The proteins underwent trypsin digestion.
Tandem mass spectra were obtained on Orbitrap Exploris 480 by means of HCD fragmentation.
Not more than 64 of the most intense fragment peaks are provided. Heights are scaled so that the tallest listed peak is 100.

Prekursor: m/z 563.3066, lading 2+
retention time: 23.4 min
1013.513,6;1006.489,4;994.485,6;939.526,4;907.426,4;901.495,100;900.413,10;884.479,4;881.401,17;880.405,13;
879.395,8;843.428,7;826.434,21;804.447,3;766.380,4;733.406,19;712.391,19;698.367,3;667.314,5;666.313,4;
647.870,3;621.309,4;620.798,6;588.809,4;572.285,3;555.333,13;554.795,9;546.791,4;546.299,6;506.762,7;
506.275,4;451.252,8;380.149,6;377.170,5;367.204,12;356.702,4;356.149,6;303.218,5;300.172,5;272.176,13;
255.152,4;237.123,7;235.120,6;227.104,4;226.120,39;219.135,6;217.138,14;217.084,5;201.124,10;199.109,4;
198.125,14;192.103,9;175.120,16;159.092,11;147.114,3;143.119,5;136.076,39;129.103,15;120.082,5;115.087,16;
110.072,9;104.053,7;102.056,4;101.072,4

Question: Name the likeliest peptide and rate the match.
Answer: WLNPGHFVR
Reliability: highly likely, 95%

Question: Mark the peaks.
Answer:
  826.434 y7
  712.391 y6
  175.120 y1
  272.176 a2
  159.092 W immonium
  110.072 H immonium
  554.795 precursor-NH3^2
  120.082 F immonium
  300.172 b2
  939.526 y8
  356.702 y6^2

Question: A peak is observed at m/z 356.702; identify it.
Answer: m/z 356.702 is identified as y6^2, representing the last 6 residues (PGHFVR), charge 2+.